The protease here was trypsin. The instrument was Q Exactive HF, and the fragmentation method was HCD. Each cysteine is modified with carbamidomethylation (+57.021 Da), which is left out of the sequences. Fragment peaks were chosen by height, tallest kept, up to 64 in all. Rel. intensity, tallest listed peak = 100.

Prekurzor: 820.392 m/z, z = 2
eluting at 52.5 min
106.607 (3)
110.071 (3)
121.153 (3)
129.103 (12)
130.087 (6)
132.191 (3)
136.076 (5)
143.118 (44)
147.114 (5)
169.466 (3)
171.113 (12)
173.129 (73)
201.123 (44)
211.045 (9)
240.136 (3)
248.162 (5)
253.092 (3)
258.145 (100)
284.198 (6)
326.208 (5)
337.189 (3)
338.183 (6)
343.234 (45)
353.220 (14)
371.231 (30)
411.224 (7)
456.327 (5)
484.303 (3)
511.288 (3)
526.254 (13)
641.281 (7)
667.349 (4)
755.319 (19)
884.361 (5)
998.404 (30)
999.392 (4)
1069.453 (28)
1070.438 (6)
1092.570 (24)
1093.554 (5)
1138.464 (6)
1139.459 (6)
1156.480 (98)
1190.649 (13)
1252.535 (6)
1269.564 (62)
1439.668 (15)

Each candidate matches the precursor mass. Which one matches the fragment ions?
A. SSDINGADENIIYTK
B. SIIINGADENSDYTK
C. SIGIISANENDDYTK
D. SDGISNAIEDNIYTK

Answer: C
b and y ions matched to peaks: 3 for A, 6 for B, 15 for C and 3 for D.

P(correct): 0.99
Fragment ions:
| m/z | ion |
|---|---|
| 129.103 | y1-H2O |
| 130.087 | y1-NH3 |
| 136.076 | imm Y |
| 143.118 | internal-IG-CO |
| 147.114 | y1 |
| 171.113 | internal-IG |
| 173.129 | a2 |
| 201.123 | b2 |
| 240.136 | b3-H2O |
| 248.162 | y2 |
| 258.145 | b3 |
| 284.198 | internal-IGI |
| 343.234 | a4 |
| 353.220 | b4-H2O |
| 371.231 | b4 |
| 411.224 | y3 |
| 526.254 | y4 |
| 641.281 | y5 |
| 755.319 | y6 |
| 884.361 | y7 |
| 998.404 | y8 |
| 1069.453 | y9 |
| 1138.464 | y10-H2O |
| 1139.459 | y10-NH3 |
| 1156.480 | y10 |
| 1252.535 | y11-NH3 |
| 1269.564 | y11 |
| 1439.668 | y13 |